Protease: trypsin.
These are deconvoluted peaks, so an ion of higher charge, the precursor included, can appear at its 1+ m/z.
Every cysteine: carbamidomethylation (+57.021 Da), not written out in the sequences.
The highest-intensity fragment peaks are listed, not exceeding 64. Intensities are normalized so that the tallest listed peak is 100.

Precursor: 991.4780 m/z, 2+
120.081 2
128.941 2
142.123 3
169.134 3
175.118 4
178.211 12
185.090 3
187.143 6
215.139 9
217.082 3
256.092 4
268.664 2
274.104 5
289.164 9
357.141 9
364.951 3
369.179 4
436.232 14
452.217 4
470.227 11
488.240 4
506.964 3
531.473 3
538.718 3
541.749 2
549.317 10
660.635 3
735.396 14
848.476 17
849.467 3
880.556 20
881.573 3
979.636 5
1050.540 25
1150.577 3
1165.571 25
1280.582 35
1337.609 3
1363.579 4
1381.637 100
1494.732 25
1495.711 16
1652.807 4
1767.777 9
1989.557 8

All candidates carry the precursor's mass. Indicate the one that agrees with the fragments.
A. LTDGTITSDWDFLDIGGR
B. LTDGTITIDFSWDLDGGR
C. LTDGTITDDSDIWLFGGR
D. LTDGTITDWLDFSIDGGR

C (LTDGTITDDSDIWLFGGR). The b and y ion matches total 8 for A, 8 for B, 14 for C and 9 for D.

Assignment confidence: 99%
Annotated peaks: 175.12 = y1 | 289.16 = y3 | 436.23 = y4 | 549.32 = y5 | 735.40 = y6 | 848.48 = y7 | 1050.54 = y9 | 1165.57 = y10 | 1280.58 = y11 | 1381.64 = y12 | 1494.73 = y13 | 1652.81 = y15 | 215.14 = b2 | 488.24 = b5 | 369.18 = b4-H2O | 470.23 = b5-H2O | 187.14 = a2 | 217.08 = internal TD | 256.09 = internal TDG-H2O | 274.10 = internal TDG | 120.08 = imm(F)